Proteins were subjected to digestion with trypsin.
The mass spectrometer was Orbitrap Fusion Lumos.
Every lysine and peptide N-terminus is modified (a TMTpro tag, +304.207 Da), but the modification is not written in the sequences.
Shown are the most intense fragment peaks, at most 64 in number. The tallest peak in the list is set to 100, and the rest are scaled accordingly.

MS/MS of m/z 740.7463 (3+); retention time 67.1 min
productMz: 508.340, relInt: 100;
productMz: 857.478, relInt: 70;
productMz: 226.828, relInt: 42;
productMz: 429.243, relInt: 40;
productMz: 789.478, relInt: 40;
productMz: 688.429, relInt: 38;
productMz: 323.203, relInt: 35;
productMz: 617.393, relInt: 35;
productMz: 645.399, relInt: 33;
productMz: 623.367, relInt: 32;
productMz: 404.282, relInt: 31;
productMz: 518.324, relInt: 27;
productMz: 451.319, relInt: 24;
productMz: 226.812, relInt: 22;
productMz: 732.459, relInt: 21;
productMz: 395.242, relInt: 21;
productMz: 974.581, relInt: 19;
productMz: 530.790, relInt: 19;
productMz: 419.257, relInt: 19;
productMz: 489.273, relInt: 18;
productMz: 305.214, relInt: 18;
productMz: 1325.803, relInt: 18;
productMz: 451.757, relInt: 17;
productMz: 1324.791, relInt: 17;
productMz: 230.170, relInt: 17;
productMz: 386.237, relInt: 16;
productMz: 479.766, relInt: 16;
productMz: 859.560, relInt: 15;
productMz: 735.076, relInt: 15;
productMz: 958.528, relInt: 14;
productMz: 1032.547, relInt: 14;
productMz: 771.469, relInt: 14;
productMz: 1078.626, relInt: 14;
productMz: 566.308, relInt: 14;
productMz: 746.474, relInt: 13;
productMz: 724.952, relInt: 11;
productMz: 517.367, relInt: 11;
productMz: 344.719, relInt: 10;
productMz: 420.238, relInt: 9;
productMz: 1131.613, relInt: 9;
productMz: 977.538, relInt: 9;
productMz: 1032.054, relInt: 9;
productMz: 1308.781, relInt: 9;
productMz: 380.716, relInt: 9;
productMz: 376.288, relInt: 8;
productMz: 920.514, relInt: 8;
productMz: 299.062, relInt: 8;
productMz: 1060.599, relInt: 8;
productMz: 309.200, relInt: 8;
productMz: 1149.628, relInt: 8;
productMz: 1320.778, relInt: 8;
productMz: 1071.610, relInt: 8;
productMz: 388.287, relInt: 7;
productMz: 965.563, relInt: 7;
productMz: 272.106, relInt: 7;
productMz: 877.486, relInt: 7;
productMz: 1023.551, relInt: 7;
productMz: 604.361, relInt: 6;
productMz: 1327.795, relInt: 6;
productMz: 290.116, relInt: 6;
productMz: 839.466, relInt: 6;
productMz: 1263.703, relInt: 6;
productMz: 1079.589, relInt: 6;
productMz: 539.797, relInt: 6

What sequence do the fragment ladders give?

Precursor: m/z 740.7463; charge: 3+; neutral mass: 2219.217 Da.

y ions: C-terminus first, starting mass water plus a proton (19.018):
y1 451.319: +432.301 = K(+304.21)
y2 508.340: +57.021 = G
y3 645.399: +137.059 = H
y5 857.478: +212.079 = a gap (could be D + P, in either order)
y6 958.528: +101.050 = T
y7 1071.610: +113.082 = L/I
Step from the final y ion to the whole peptide (MH+): 1148.61 = a gap of unknown composition

b series, read from the N-terminus, starting from a proton (1.007):
b1 419.257: +418.250 = N with the terminal +304.21
b2 518.324: +99.067 = V
b3 617.393: +99.069 = V
b4 688.429: +71.036 = A
b5 789.478: +101.049 = T
b6 920.514: +131.036 = M
b7 977.538: +57.024 = G
b9 1149.628: +172.090 = a gap (could be A + T, in either order)

Reading, N- to C-terminus: NVVATMG[gap 172.090]LT[gap 212.079]HGK (unresolved stretches are given as masses). L is written for L/I.

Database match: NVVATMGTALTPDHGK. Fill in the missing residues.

TA accounts for the 172.090 gap (calc. 172.085).
PD accounts for the 212.079 gap (calc. 212.080).
Peptide mass: 2219.223 Da (calculated).

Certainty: near certain
Peaks accounted for:
internal-TMG-H2O: 272.106
internal-TMG: 290.116
cleaved tag: 305.214
y3++: 323.203
y4++: 380.716
b1: 419.257
y5-H2O++: 420.238
y5++: 429.243
y1: 451.319
y6++: 479.766
y2: 508.340
b2: 518.324
b3: 617.393
y3: 645.399
b4: 688.429
prec-NH3+++: 735.076
b5-H2O: 771.469
b5: 789.478
y5-H2O: 839.466
y5: 857.478
b6: 920.514
y6: 958.528
b7: 977.538
y7: 1071.610
b9-H2O: 1131.613
b9: 1149.628